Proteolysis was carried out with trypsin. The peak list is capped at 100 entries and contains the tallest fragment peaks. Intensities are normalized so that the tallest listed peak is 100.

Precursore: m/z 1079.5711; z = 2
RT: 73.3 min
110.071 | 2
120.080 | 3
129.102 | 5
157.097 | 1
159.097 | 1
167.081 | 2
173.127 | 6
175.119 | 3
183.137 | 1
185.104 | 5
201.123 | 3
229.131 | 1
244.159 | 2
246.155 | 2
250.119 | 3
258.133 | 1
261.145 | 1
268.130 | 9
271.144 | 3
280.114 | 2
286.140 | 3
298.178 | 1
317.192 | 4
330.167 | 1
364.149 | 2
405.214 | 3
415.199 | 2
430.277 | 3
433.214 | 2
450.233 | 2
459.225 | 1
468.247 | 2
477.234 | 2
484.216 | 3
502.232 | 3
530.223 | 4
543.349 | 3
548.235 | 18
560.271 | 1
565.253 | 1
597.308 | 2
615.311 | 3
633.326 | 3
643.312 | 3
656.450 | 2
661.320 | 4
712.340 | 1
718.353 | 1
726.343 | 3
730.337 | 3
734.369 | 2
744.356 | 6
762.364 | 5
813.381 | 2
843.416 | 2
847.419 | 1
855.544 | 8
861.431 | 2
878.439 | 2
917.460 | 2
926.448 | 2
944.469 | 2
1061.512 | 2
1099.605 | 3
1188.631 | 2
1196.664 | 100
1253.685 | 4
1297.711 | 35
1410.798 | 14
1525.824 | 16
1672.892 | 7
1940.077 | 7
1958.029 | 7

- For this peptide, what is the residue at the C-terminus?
  Arginine, symbol R.

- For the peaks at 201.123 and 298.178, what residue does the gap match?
  Taking the difference yields 97.055, in agreement with proline (P), residue mass 97.053.

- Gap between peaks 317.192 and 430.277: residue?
  They sit 113.085 apart, and that matches leucine or isoleucine (L/I) (residue mass 113.084).

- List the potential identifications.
  SLPSTFDLTPEDAQLLLAAR (prob. 0.99)

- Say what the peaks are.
  1196.664 → y11
1297.711 → y12
548.235 → internal PSTFD
1525.824 → y14
1410.798 → y13
268.130 → internal PST-H2O
855.544 → y8
1672.892 → y15
1958.029 → y18
173.127 → a2
661.320 → internal PSTFDL
317.192 → y3
430.277 → y4
120.080 → imm. F
730.337 → b7-H2O
286.140 → internal PST
201.123 → b2
633.326 → b6
615.311 → b6-H2O
1099.605 → y10
175.119 → y1
364.149 → internal TFD
944.469 → b9-H2O
477.234 → internal TFDL
656.450 → y6
246.155 → y2
861.431 → b8
468.247 → b5-H2O
229.131 → y2-NH3
330.167 → internal DLT
298.178 → b3